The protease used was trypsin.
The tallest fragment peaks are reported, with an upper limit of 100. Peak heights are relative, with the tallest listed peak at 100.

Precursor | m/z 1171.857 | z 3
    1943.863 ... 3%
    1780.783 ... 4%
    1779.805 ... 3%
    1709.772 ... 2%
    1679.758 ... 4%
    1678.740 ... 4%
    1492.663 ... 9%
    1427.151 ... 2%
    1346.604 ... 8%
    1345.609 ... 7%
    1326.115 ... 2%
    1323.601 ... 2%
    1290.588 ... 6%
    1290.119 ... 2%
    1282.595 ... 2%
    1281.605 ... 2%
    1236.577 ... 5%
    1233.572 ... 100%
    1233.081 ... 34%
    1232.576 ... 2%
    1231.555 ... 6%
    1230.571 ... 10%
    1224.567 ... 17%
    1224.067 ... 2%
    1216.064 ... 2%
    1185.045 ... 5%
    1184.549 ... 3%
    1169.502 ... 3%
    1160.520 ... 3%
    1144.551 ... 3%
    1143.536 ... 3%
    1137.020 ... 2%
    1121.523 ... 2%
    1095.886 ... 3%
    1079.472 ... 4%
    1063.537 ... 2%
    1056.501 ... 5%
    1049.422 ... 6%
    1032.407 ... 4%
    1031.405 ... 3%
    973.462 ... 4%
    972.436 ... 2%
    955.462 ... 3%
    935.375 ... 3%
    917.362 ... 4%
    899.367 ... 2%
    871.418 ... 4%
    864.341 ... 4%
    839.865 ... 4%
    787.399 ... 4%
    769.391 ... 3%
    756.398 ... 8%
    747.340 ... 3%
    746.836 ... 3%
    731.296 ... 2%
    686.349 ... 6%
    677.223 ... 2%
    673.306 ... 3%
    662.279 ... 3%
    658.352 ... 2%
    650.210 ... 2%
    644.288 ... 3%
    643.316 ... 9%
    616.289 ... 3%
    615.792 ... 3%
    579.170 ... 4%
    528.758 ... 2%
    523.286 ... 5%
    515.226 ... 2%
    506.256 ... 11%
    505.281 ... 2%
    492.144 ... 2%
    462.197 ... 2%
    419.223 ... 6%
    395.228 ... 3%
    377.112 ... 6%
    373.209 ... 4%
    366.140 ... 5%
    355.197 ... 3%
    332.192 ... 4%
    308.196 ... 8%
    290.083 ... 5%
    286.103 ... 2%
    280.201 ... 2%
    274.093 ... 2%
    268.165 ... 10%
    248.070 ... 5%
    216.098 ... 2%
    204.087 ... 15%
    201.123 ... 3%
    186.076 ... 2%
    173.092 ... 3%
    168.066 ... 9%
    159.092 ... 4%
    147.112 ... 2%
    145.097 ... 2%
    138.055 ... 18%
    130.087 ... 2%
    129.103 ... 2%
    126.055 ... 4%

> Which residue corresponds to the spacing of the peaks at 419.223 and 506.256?
Gap of 87.033 observed, consistent with residue mass 87.032 for serine (S).

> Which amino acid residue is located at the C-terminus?
Lysine [K].

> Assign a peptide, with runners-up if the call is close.
ATLSC[+57.0215]ESDANPPISQYTWFDSSGQDLHSSGQK (99%)

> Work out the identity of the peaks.
m/z 147.112: y1
m/z 332.192: y3
m/z 419.223: y4
m/z 506.256: y5
m/z 643.316: y6
m/z 756.398: y7
m/z 871.418: y8
m/z 1056.501: y10
m/z 528.758: y10^2
m/z 1143.536: y11
m/z 1230.571: y12
m/z 615.792: y12^2
m/z 1345.609: y13
m/z 673.306: y13^2
m/z 1492.663: y14
m/z 746.836: y14^2
m/z 1678.740: y15
m/z 839.865: y15^2
m/z 1779.805: y16
m/z 1079.472: y19^2
m/z 1184.549: y21^2
m/z 1233.081: y22^2
m/z 1290.119: y23^2
m/z 173.092: b2
m/z 373.209: b4
m/z 662.279: b6
m/z 864.341: b8
m/z 935.375: b9
m/z 1049.422: b10
m/z 129.103: y1-18
m/z 130.087: y1-17
m/z 1224.067: y22-18^2
m/z 1224.567: y22-17^2
m/z 1281.605: y23-17^2
m/z 268.165: b3-18
m/z 355.197: b4-18
m/z 515.226: b5-18
m/z 731.296: b7-18
m/z 917.362: b9-18
m/z 1031.405: b10-18
m/z 1032.407: b10-17
m/z 145.097: a2
m/z 201.123: int LS
m/z 216.098: int SQ
m/z 248.070: int SC[+57.0215]
m/z 290.083: int C[+57.0215]E
m/z 308.196: int PPI
m/z 377.112: int SC[+57.0215]E
m/z 395.228: int PPIS
m/z 523.286: int PPISQ
m/z 686.349: int PPISQY
m/z 159.092: imm W
m/z 616.289: y12^2 13C
m/z 747.340: y14^2 13C
m/z 1185.045: y21^2 13C
m/z 1346.604: y13 13C

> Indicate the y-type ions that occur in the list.
y1, y3, y4, y5, y6, y7, y8, y10, y11, y12, y13, y14, y15, y16, y19, y21, y22 and y23.

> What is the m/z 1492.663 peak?
Ion y14 is the peak at m/z 1492.663: the last 14 residues (FDSSGQDLHSSGQK), charge 1+.

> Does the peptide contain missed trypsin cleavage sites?
Zero missed sites.

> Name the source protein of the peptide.
B-cell receptor CD22 (Cd22, P35329), residues 633 to 664.